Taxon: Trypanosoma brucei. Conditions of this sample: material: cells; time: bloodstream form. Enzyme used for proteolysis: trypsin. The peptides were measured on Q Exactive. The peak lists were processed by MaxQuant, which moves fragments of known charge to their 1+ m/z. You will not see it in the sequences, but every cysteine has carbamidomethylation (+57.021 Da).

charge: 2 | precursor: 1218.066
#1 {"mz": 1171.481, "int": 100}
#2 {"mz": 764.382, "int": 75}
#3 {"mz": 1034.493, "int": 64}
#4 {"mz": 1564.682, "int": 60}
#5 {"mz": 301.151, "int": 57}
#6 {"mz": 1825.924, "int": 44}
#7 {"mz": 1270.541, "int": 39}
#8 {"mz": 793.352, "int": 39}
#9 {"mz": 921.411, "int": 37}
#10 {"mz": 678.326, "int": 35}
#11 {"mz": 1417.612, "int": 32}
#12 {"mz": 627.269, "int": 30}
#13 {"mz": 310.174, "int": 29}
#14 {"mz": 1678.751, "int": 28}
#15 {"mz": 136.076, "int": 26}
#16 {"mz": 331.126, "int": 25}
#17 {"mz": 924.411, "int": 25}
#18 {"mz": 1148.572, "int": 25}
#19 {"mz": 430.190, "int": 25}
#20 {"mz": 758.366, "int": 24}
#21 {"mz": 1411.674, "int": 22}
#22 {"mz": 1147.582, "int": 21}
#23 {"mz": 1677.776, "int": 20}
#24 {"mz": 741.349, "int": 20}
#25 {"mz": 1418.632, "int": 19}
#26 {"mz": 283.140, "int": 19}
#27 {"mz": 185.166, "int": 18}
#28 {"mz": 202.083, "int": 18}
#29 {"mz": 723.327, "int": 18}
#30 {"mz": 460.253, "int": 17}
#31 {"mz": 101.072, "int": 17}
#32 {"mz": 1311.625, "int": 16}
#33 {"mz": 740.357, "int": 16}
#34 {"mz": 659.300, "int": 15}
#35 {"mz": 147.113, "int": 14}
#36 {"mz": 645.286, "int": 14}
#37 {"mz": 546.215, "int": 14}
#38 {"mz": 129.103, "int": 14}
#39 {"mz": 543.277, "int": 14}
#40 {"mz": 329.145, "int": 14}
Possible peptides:
#1 ISQTNDVIFFVSCCPEDIYK	very strong
Modifications: only the fixed ones | Formula: C108H163N25O35S2 | Calculated monoisotopic mass: 2434.1185 Da | Backbone bonds with an ion: 10 of 19 | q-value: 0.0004 | Organism: Trypanosoma brucei | Neutral mass: 2434.117 Da
Labelled peaks: [(147.113, "y1 +K"), (310.174, "y2 +Y"), (764.382, "y6"), (924.411, "y7 +C"), (1171.481, "y9 +SC"), (1270.541, "y10 +V"), (1417.612, "y11 +F"), (1564.682, "y12 +F"), (1677.776, "y13 +I"), (659.300, "b6"), (758.366, "b7 +V"), (129.103, "y1-H2O"), (627.269, "y10-NH3²⁺"), (740.357, "b7-H2O"), (741.349, "b7-NH3"), (1147.582, "b10-H2O"), (1148.572, "b10-NH3"), (329.145, "int. NDV"), (331.126, "int. TND"), (430.190, "int. TNDV"), (101.072, "Q immonium"), (136.076, "Y immonium")]